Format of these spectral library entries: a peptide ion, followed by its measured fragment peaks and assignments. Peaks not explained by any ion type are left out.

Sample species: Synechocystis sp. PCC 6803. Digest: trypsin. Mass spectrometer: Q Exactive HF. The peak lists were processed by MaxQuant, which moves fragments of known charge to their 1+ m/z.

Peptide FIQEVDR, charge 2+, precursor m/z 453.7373
101.071	11	Q immonium
120.081	87	F immonium
175.119	34	y1
230.113	2	internal QE-CO
233.164	94	a2
242.150	1	internal IQ
258.108	4	internal QE
261.159	7	b2
290.145	8	y2
314.655	8	y5-H2O++
389.214	11	b3
500.246	2	b4-H2O
518.256	25	b4
628.305	15	y5-H2O
629.287	29	y5-NH3
646.315	100	y5
759.398	13	y6
Certainty: confident, 99%

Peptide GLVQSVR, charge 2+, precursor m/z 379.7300
101.071	3	Q immonium
143.118	95	a2
158.092	4	y1-NH3
171.113	35	b2
175.119	23	y1
187.107	4	internal SV
200.139	2	internal VQ-CO
228.134	10	internal VQ
270.181	6	b3
274.187	4	y2
294.676	3	y5++
344.192	5	y3-NH3
361.219	57	y3
471.266	10	y4-H2O
472.251	16	y4-NH3
489.277	100	y4
588.345	92	y5
Certainty: probable, 95%

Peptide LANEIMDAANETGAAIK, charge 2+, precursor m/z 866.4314
101.071	10	internal GA-CO
129.066	3	internal GA
129.102	4	y1-H2O
130.086	4	y1-NH3
147.113	12	y1
157.133	11	a2
185.128	16	b2
186.087	5	internal AN
215.139	12	internal EI-CO
216.098	8	internal NE-CO
225.123	6	internal EI-H2O
226.082	9	internal NE-H2O
243.134	6	internal EI
244.093	40	internal NE
257.124	6	internal AAN
260.197	7	y2
299.171	19	b3
315.129	16	internal ANE
331.233	9	y3
339.166	6	internal NEI-H2O
357.176	29	internal NEI
400.218	16	a4
402.270	3	y4
410.202	4	b4-H2O
411.187	19	b4-NH3
428.213	62	b4
459.292	9	y5
513.302	12	a5
524.270	5	b5-NH3
541.298	9	b5
560.340	19	y6
689.382	5	y7
803.425	22	y8
874.461	35	y9
945.499	28	y10
1060.526	52	y11
1191.567	100	y12
1304.649	29	y13
Certainty: confident, 99%

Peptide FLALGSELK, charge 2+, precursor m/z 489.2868
120.081	100	F immonium
129.102	12	y1-H2O
143.118	6	internal LG-CO
147.112	4	y1
157.133	3	internal LA-CO
171.113	9	internal LG
185.128	3	internal LA
233.164	83	a2
260.196	12	y2
261.159	28	b2
274.103	3	internal GSE
332.196	8	b3
371.227	5	y3-H2O
387.186	5	internal LGSE
533.292	20	y5
646.376	16	y6
717.413	68	y7
830.494	6	y8
Certainty: confident, 99%